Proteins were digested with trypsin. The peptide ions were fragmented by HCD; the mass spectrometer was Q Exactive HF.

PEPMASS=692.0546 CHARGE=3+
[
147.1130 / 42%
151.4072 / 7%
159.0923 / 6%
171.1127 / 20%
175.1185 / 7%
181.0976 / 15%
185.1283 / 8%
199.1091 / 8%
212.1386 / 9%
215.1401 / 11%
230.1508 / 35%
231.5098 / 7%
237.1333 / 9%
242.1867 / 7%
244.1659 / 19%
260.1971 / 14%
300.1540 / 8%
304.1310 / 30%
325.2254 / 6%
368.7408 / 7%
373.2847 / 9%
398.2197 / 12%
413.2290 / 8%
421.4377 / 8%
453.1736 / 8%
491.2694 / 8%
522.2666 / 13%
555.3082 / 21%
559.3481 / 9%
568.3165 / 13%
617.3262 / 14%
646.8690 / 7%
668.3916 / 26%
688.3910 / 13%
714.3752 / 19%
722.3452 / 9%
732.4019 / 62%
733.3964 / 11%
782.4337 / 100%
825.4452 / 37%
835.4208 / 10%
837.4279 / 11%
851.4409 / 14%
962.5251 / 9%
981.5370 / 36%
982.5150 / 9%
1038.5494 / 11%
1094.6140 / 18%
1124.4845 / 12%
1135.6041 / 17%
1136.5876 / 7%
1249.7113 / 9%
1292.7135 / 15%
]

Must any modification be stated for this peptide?
None.

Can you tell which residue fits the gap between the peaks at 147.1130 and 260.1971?
The difference is 113.0841, which corresponds to leucine or isoleucine (L/I), residue mass 113.0841.

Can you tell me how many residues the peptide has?
It contains 19 residues.

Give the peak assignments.
147.1130 -> y_1 +K, 260.1971 -> y_2 +L, 373.2847 -> y_3 +L, 559.3481 -> y_5 +AD, 688.3910 -> y_6 +E, 825.4452 -> y_7 +H, 413.2290 -> y_7++, 981.5370 -> y_9 +GV, 491.2694 -> y_9++, 1094.6140 -> y_10 +L, 1292.7135 -> y_12 +PT, 646.8690 -> y_12++, 555.3082 -> b_5, 668.3916 -> b_6 +L, 782.4337 -> b_7 +N, 1249.7113 -> b_12, 851.4409 -> b_16++, 242.1867 -> y_2-H2O, 962.5251 -> b_9-H2O, 171.1127 -> LG internal, 181.0976 -> PT-H2O internal, 199.1091 -> PT internal, 215.1401 -> TL internal, 237.1333 -> VH internal, 300.1540 -> ADL internal, 453.1736 -> HEAD internal

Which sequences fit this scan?
VRAPMLNPTLGVHEADLLK, probability 0.99

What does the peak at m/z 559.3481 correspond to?
That peak, m/z 559.3481, is y_5: the last 5 residues (ADLLK), charge 1+.